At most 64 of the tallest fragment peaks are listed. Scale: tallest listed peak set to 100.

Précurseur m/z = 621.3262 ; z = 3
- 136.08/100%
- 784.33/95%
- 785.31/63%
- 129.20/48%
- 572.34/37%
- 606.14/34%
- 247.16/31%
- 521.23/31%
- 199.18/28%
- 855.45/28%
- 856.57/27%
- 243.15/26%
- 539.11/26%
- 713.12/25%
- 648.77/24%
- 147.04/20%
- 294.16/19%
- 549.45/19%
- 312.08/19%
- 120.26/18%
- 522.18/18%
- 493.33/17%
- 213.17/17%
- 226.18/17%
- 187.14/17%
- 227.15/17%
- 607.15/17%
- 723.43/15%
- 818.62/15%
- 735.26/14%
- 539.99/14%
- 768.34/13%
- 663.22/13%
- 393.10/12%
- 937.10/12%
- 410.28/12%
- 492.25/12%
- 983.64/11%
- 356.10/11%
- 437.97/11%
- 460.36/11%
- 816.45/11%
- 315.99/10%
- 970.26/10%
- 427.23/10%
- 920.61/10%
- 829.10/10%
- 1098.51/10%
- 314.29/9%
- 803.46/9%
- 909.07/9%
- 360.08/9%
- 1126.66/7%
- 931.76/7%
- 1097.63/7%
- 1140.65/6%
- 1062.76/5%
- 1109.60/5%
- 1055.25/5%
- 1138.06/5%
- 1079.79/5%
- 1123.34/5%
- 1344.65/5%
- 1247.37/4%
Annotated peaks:
312.08,y2 +HR
213.17,y3 2+ +L
572.34,y4 +F
784.33,y6 +PD
855.45,y7 +A
492.25,y8 2+ +K
1097.63,y9 +N
549.45,y9 2+
606.14,y10 2+ +L
713.12,y12 2+ +TL
437.97,b3 +[-17.0265]-QYY
539.11,b4 +T
294.16,y2-H2O
521.23,b4-H2O
247.16,a2
136.08,Imm-Y
Ranking:
#1 [-17.0265]-QYYTLLNKAPDFLHR - 0.99
Error: +2.4 ppm
Share of listed intensity explained: 43%
Backbone bonds with an ion: 10 of 14
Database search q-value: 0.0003
Precursor neutral mass: 1860.957 Da
Residues whose order the peaks leave open: Q1-Y3, P10-D11, H14-R15

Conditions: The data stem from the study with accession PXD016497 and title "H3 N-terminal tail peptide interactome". The sample under study is from Xenopus laevis. Recorded for this sample: material: egg extract; extract: biotinylated H3.3 N-terminal tail peptide pull-down, streptavidin beads. Protease for the digest: trypsin. Acquisition details: instrument Orbitrap Fusion, fragmentation HCD. Expect fragment mass errors of up to 0.5 m/z.